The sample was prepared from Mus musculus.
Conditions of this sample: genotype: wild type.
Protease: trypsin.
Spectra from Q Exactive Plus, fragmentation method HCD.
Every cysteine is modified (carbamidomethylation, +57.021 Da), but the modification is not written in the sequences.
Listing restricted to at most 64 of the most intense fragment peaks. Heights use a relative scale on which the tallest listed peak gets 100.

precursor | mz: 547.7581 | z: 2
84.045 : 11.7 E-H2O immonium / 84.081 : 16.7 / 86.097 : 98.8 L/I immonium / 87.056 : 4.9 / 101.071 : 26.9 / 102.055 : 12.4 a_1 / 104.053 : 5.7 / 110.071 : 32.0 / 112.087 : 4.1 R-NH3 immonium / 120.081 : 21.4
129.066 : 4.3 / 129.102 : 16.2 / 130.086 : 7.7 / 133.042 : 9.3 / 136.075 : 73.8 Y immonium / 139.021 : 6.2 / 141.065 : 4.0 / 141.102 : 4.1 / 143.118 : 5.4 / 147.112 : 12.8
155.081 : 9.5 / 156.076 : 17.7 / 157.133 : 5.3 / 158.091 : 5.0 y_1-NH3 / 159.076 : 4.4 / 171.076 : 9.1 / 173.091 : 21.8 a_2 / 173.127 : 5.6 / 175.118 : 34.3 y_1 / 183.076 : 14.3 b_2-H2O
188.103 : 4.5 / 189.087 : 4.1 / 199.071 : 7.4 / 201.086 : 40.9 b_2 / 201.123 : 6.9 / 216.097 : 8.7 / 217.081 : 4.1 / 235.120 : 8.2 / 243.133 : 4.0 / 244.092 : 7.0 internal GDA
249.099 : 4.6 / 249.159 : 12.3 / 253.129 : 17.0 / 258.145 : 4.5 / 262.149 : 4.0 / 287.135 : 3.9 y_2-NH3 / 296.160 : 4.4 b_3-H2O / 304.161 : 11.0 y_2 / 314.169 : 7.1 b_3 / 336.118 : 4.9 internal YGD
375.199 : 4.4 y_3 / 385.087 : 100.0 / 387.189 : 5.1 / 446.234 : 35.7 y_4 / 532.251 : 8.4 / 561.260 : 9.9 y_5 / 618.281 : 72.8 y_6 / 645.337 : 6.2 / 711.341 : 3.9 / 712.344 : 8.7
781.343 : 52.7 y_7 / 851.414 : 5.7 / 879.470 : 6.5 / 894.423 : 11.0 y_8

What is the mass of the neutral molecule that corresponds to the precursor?
First m/z − 1.00728, then × 2: 1093.502 Da.

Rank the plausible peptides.
EALYGDAAER
Est. probability: 99%

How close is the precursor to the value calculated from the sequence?
The calculated m/z comes out at 547.7593, for an error of -2.2 ppm.

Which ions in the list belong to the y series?
y1, y2, y3, y4, y5, y6, y7 and y8.

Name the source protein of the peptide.
Voltage-dependent P/Q-type calcium channel subunit alpha-1A (Cacna1a, P97445), residues 794 to 803.

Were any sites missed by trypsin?
No, none.